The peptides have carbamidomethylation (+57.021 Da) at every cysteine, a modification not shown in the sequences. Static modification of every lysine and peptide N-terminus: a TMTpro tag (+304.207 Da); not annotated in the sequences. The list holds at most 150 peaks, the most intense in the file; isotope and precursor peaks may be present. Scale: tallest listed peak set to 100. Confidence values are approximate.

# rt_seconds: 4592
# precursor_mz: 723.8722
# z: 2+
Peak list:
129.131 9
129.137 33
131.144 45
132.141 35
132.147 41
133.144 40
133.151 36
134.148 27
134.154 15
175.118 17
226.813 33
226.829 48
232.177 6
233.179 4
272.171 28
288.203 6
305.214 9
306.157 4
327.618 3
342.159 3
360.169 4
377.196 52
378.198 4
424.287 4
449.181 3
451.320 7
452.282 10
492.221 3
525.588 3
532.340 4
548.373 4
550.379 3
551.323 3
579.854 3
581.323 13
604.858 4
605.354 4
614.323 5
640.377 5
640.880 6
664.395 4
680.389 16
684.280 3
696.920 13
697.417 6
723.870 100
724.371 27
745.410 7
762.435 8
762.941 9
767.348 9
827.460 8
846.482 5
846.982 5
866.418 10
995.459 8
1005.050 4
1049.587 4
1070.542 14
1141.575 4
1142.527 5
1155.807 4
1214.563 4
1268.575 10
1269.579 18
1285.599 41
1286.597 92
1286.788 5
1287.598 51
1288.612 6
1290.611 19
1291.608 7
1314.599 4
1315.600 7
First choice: FQ[Deamidated]VFGADAMR (99%)
Modifications: deamidation on Q2
Error: +0.0 ppm
Matched intensity: 53%
Bond coverage: 8 of 9
Stretches of unproven order: G5-A6
Peak labels: 723.870 [precursor++] | 377.196 [y3+] | 131.144 [tag reporter] | 132.147 [tag reporter] | 133.144 [tag reporter] | 133.151 [tag reporter] | 132.141 [tag reporter] | 129.137 [tag reporter] | 134.148 [tag reporter] | 724.371 [precursor++ iso1] | 175.118 [y1+] | 680.389 [b3+] | 134.154 [tag reporter] | 1070.542 [b7+] | 581.323 [b2+] | 452.282 [b1+] | 866.418 [y8+] | 767.348 [y7+] | 305.214 [whole tag] | 129.131 [tag reporter] | 827.460 [b4+] | 995.459 [y9+] | 378.198 [y3+ iso1] | 360.169 [y3-NH3+] | 306.157 [y2+] | 424.287 [a1+] | 1141.575 [b8+] | 492.221 [y4+]

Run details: Protease: trypsin. The experiment used Orbitrap Fusion Lumos as its mass spectrometer.